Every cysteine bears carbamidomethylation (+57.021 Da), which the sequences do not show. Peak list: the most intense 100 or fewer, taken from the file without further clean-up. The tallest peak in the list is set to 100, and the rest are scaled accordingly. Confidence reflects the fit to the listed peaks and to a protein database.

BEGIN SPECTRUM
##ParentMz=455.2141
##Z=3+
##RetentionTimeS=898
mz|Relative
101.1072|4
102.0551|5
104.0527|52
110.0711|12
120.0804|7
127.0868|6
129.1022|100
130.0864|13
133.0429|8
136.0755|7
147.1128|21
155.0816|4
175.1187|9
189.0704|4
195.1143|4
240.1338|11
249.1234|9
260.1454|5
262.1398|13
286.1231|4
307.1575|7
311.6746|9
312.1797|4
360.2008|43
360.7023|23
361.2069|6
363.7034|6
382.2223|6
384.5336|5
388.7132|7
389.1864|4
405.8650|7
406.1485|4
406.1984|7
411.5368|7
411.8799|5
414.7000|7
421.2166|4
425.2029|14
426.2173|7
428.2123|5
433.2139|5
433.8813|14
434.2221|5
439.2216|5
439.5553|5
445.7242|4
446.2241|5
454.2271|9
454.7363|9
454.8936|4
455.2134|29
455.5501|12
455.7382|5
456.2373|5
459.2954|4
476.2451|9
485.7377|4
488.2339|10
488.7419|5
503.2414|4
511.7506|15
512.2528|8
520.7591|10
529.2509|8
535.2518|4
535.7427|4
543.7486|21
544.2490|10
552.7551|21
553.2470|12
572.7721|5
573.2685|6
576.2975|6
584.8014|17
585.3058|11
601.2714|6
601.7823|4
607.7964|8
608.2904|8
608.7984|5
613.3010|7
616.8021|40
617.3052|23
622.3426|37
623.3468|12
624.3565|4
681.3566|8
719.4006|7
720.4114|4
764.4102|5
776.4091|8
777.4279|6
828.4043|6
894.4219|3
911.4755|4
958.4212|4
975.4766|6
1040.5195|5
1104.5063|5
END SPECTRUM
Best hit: MKEFM[+15.9949]QKYDK
Match confidence: 0.99
Mods: oxidation on M5 | Formula: C60H94N14O18S2 | Monoisotopic mass: 1362.6312 Da | Intensity explained: 45% | Bonds covered: 8 of 9 | Source protein: Calretinin (CALB2, P22676) | Position in protein: 68-77 | Taxon: Homo sapiens | Neutral mass: 1362.620 Da | Order not fixed by the main ion series: Q6-K7
Fragment matches:
- 147.1128: y1
- 262.1398: y2
- 425.2029: y3
- 681.3566: y5
- 414.7000: y6++
- 488.2339: y7++
- 1104.5063: y8
- 552.7551: y8++
- 616.8021: y9++
- 411.5368: y9+++
- 260.1454: b2
- 389.1864: b3
- 129.1022: y1-H2O
- 130.0864: y1-NH3
- 456.2373: y7-CH4SO++
- 520.7591: y8-CH4SO++
- 543.7486: y8-H2O++
- 584.8014: y9-CH4SO++
- 607.7964: y9-H2O++
- 608.2904: y9-NH3++
- 535.2518: QKYD internal
- 101.1072: immonium K
- 102.0551: immonium E
- 104.0527: immonium M
- 120.0804: immonium F
- 136.0755: immonium Y
- 544.2490: y8-H2O++ 13C
- 585.3058: y9-CH4SO++ 13C
- 617.3052: y9++ 13C

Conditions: The sample originates from Homo sapiens. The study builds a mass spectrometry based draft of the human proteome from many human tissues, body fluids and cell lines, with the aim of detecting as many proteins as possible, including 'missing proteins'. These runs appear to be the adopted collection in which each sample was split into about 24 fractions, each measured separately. The digesting enzyme was trypsin. The fragments were produced by HCD.